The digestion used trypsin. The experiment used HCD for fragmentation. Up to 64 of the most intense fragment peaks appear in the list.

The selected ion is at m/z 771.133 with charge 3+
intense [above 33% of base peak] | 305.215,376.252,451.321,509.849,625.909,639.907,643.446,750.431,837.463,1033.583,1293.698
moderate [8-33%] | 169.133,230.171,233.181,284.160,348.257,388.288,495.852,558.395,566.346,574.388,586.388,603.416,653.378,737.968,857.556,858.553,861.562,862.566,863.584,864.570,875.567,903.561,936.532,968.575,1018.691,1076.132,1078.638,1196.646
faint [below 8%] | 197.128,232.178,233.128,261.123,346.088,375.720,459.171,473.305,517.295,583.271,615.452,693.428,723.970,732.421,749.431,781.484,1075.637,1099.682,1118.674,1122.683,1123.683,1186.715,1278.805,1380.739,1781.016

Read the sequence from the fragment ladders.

The 3+ precursor ion, m/z 771.133, has neutral mass 2310.377 Da.

y series, C-terminal end first, starting from the mass of water plus a proton (19.018):
y1 451.321: +432.303 = K(+304.21)
y2 566.346: +115.025 = D
y3 653.378: +87.032 = S
y4 750.431: +97.053 = P
y5 837.463: +87.032 = S
y6 936.532: +99.069 = V
y7 1033.583: +97.051 = P
y8 1196.646: +163.063 = Y
y9 1293.698: +97.052 = P
Going from the last y ion to the whole peptide (MH+): 1017.69 = an unresolved gap

b ions, from the N-terminus, starting at a proton (1.007):
b1 376.252: +375.245 = A with the terminal +304.21
b2 473.305: +97.053 = P
b3 586.388: +113.083 = L/I
b4 1018.691: +432.303 = K(+304.21)
b6 1278.805: +260.114 = tentatively L/I + M(+15.99), or P + Y, order unknown

(+304.21)-APLK(+304.21)PYPVSPSDK(+304.21) matches; calculated mass 2310.377 Da. The steps do not tell L from I, so the letters chosen there are not shown by the ladders.

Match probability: 99%
Fragment assignments:
- y4, 750.431
- b1, 376.252
- y7, 1033.583
- b4^2, 509.849
- y5, 837.463
- b6^2, 639.907
- y1, 451.321
- intact tag, 305.215
- y9, 1293.698
- PLK(+304.21) internal, 643.446
- a1, 348.257
- b3, 586.388
- b4, 1018.691
- PLK(+304.21)PY internal, 903.561
- y2, 566.346
- y3, 653.378
- b8^2, 737.968
- y12^2, 968.575
- a3, 558.395
- PVS internal, 284.160
- PV-CO internal, 169.133
- y8, 1196.646
- y6, 936.532
- b6, 1278.805
- b9^2, 781.484
- PY internal, 261.123
- y4^2, 375.720
- PY-CO internal, 233.128
- y4-H2O, 732.421
- PV internal, 197.128
- K(+304.21)PY internal, 693.428
- y7^2, 517.295
- b2, 473.305
- PVSPSD internal, 583.271